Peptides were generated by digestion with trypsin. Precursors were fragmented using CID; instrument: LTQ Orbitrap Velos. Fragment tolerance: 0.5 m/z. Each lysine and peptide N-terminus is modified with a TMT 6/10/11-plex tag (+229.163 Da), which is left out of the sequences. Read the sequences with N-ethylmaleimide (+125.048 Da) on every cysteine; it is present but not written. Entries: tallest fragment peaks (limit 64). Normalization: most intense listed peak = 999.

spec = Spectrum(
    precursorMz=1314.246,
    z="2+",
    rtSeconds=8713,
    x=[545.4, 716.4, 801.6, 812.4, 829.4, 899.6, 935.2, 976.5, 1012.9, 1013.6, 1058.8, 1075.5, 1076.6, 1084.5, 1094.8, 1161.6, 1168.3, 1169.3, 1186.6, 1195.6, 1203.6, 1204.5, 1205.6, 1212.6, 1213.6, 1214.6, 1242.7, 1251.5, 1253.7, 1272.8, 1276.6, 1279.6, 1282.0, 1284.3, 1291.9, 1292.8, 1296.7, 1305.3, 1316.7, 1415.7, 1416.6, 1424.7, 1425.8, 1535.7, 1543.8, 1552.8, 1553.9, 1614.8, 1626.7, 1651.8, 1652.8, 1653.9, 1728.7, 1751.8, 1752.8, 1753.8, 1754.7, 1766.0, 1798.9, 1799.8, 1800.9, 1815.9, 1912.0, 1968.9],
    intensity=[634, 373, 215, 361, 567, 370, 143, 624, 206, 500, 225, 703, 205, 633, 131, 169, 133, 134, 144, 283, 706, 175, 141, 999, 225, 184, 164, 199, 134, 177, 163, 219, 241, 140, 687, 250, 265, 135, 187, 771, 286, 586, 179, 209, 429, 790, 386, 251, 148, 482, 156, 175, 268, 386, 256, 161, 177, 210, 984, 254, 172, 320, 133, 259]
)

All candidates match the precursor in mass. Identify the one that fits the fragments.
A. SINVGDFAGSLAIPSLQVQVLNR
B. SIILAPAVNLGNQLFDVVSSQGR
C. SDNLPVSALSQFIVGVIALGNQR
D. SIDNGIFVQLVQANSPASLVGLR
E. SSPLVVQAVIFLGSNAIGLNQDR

Best fit: D

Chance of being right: 99%
Marked peaks:
545.4,b3
716.4,b5
812.4,y8
829.4,b6
899.6,y9
976.5,b7
1013.6,y10
1075.5,b8
1076.6,b8 iso1
1084.5,y11
1186.6,b9-NH3
1195.6,y12-NH3
1203.6,b9
1204.5,b9 iso1
1212.6,y12
1213.6,y12 iso1
1305.3,precursor-H2O(2+)
1316.7,b10
1415.7,b11
1416.6,b11 iso1
1424.7,y14
1425.8,y14 iso1
1535.7,y15-NH3
1543.8,b12
1552.8,y15
1553.9,y15 iso1
1614.8,b13
1651.8,y16
1652.8,y16 iso1
1728.7,b14
1798.9,y17
1799.8,y17 iso1
1815.9,b15
1912.0,y18